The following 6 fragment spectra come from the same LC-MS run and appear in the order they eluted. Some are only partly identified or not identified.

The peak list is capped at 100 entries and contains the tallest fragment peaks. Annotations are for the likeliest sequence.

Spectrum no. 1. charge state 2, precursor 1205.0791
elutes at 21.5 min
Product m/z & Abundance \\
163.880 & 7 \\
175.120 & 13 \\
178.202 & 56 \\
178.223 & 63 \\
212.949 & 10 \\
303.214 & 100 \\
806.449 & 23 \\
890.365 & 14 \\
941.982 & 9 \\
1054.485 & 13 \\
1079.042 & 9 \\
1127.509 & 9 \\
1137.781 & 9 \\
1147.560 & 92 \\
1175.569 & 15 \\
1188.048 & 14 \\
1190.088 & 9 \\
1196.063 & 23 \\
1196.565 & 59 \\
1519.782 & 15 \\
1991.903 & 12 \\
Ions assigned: y(1) = 175.12 | y(2) = 303.21 | y(7) = 806.45 | b(7) = 890.37 | y(16)(2+) = 941.98 | y(18)(2+) = 1079.04 | y(19)(2+) = 1147.56 | precursor-H2O(2+) = 1196.06 | precursor-NH3(2+) = 1196.57 | y(13) = 1519.78 | b(17) = 1991.90
What it could be:
1. DHHHPHEPHEHGRPPPPDKR (0.90)

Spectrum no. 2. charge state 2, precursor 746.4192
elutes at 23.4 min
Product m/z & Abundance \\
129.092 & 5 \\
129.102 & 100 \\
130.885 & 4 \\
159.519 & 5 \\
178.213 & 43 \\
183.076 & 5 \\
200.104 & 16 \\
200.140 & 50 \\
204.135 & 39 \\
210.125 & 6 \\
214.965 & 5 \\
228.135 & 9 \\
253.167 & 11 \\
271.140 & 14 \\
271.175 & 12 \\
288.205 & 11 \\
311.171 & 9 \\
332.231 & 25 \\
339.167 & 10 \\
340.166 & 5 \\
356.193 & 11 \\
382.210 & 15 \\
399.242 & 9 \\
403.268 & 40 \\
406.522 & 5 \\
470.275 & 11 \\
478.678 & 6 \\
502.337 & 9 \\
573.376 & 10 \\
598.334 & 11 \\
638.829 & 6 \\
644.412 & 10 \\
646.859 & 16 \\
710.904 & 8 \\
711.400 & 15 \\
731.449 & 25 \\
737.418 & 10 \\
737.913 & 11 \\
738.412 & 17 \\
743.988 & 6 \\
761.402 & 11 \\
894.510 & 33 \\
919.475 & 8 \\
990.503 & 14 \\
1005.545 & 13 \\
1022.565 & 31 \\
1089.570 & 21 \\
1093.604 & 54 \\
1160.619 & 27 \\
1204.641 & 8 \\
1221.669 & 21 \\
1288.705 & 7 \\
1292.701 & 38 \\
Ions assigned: y(1)-H2O = 129.10 | int(AQ) = 200.10 | b(2) = 200.14 | y(2) = 204.14 | b(3)-H2O = 253.17 | int(AQA) = 271.14 | b(3) = 271.18 | y(3) = 332.23 | b(4)-NH3 = 382.21 | b(4) = 399.24 | y(4) = 403.27 | b(5) = 470.28 | y(5) = 502.34 | y(6) = 573.38 | b(6) = 598.33 | y(7) = 644.41 | y(13)(2+) = 646.86 | y(14)(2+) = 710.90 | y(8) = 731.45 | precursor-H2O(2+) = 737.42 | precursor-NH3(2+) = 737.91 | precursor-NH3(2+) 13C = 738.41 | b(7) = 761.40 | y(9) = 894.51 | b(9) = 919.48 | b(10) = 990.50 | y(10)-NH3 = 1005.55 | y(10) = 1022.57 | b(11) = 1089.57 | y(11) = 1093.60 | b(12) = 1160.62 | y(12)-NH3 = 1204.64 | y(12) = 1221.67 | b(13) = 1288.71 | y(13) = 1292.70
What it could be:
1. AKAQAQYSAAVAKGK (0.99)

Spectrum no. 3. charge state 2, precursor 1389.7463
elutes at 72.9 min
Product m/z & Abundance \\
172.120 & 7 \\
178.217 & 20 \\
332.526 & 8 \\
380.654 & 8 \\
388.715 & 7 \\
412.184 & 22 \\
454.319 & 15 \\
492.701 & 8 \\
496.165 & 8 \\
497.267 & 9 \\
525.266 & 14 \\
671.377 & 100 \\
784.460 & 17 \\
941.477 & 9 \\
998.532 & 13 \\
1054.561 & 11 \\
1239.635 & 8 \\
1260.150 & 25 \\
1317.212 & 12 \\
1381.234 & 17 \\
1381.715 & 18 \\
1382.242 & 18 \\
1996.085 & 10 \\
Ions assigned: int(PAQD) = 412.18 | b(4) = 454.32 | int(PAQDI) = 525.27 | y(6) = 671.38 | y(7) = 784.46 | b(16)(2+) = 941.48 | b(18)(2+) = 1054.56 | b(11) = 1239.64 | b(22)(2+) = 1260.15 | precursor-NH3(2+) = 1381.23
What it could be:
1. ALRLPPTTTC(cam)QQQKEELLPAQDIK (0.90)

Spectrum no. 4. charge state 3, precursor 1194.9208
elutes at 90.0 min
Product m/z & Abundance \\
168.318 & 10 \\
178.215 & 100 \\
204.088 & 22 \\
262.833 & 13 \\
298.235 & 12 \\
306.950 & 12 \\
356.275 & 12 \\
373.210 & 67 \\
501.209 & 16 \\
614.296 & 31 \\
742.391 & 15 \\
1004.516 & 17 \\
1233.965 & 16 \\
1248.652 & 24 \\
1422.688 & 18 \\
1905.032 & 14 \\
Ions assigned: y(3) = 373.21 | b(4) = 501.21 | b(5) = 614.30 | b(6) = 742.39 | b(8) = 1004.52 | b(10) = 1248.65
What it could be:
1. FTDHLKYVMLPVADQYNC(cam)IKHYEGSTVPEK (0.60)

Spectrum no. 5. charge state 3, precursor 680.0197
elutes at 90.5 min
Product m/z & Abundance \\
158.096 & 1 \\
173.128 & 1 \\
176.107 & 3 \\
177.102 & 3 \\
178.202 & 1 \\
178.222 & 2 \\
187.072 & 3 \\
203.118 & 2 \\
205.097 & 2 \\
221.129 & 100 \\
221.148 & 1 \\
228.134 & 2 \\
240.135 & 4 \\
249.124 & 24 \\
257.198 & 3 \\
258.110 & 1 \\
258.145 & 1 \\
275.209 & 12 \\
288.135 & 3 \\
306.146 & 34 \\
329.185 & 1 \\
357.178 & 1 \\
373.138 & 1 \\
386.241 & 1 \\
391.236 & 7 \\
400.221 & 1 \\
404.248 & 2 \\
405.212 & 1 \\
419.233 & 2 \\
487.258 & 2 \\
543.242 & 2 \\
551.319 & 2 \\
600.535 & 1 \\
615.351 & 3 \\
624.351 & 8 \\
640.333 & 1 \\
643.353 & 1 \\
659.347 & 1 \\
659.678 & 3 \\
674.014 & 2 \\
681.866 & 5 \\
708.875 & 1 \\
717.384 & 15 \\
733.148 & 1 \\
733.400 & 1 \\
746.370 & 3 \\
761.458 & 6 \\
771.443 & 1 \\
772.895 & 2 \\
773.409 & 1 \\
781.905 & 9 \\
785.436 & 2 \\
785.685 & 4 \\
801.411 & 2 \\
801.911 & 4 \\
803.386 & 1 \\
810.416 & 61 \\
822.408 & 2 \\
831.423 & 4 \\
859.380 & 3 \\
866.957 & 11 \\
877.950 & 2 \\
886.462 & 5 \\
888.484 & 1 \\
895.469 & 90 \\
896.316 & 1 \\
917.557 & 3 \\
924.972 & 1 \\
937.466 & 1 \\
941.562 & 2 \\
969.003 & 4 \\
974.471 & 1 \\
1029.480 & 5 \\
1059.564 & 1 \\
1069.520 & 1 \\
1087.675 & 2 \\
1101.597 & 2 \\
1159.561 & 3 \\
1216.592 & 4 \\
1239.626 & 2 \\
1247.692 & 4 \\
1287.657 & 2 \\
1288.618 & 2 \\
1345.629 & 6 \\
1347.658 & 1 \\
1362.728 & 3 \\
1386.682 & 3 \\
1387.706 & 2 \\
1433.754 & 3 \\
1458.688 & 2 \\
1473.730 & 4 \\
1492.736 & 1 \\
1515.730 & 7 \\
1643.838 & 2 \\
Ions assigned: int(FG-CO) = 177.10 | int(GE) = 187.07 | int(FG) = 205.10 | a(2) = 221.13 | int(GLG) = 228.13 | int(EK-H2O) = 240.14 | b(2) = 249.12 | y(2)-H2O = 257.20 | int(GEA) = 258.11 | int(EK) = 258.15 | y(2) = 275.21 | b(3)-H2O = 288.14 | b(3) = 306.15 | int(GLGE) = 357.18 | int(GEAD) = 373.14 | y(3)-H2O = 386.24 | a(4) = 391.24 | y(3) = 404.25 | int(FEK) = 405.21 | b(4) = 419.23 | int(PLFE) = 487.26 | y(4) = 551.32 | y(10)-H2O(2+) = 615.35 | y(10)(2+) = 624.35 | precursor-H2O(3+) = 674.01 | y(11)(2+) = 681.87 | y(12)-NH3(2+) = 708.88 | y(12)(2+) = 717.38 | y(6) = 761.46 | y(13)-H2O(2+) = 772.90 | y(13)(2+) = 781.91 | y(14)-H2O(2+) = 801.41 | y(14)-H2O(2+) 13C = 801.91 | y(14)(2+) = 810.42 | y(15)(2+) = 866.96 | y(16)-H2O(2+) = 886.46 | y(16)(2+) = 895.47 | y(7) = 917.56 | b(17)-H2O(2+) = 937.47 | y(17)(2+) = 969.00 | y(9) = 1087.68 | y(10) = 1247.69 | y(11) = 1362.73 | y(12) = 1433.75
What it could be:
1. TFGLGEADC(cam)GLRPLFEKK (0.99)

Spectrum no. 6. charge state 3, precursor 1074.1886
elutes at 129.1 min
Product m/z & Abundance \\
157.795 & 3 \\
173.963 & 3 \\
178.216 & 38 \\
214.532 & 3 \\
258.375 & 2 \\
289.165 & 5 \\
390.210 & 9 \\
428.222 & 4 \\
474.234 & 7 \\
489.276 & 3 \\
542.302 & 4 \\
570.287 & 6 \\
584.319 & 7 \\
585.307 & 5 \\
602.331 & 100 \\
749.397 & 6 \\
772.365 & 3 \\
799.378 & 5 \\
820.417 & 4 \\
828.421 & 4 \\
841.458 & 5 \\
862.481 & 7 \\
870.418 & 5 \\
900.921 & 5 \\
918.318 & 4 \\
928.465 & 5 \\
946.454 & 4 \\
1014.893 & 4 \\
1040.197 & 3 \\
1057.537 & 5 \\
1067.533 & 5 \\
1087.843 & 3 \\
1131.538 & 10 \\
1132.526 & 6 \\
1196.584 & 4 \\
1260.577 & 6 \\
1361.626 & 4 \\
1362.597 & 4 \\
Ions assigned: y(3) = 289.17 | y(4) = 390.21 | b(4) = 428.22 | y(5) = 489.28 | y(14)-H2O(2+) = 772.37 | y(7) = 799.38 | b(8) = 841.46 | y(8) = 946.45 | y(10)-CH4SO = 1067.53 | y(10) = 1131.54 | y(11)-CH4SO = 1196.58 | y(11) = 1260.58 | y(12) = 1361.63
What it could be:
1. AIQDVAKDTAFLGITDEATEGQFM(ox)YVTGGR (0.90)

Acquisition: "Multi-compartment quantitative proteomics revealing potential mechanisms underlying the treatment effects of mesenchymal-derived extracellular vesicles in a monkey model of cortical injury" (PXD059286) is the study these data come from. The biological source of the sample is Macaca mulatta. High Select depletion of abundant plasma proteins, detergent-cocktail extraction, precipitation and on-pellet trypsin digestion (SEPOD); nano-LC on 65 cm CSH C18 column, 180 min gradient, Orbitrap Fusion Lumos DDA, 240k MS1, HCD MS2 in Orbitrap. Experimental condition: material: depleted plasma; health: cortical injury of primary motor cortex; time: 14 days after injury (before second infusion). Digested with trypsin. Tandem mass spectra were obtained on Orbitrap Fusion Lumos by means of HCD fragmentation.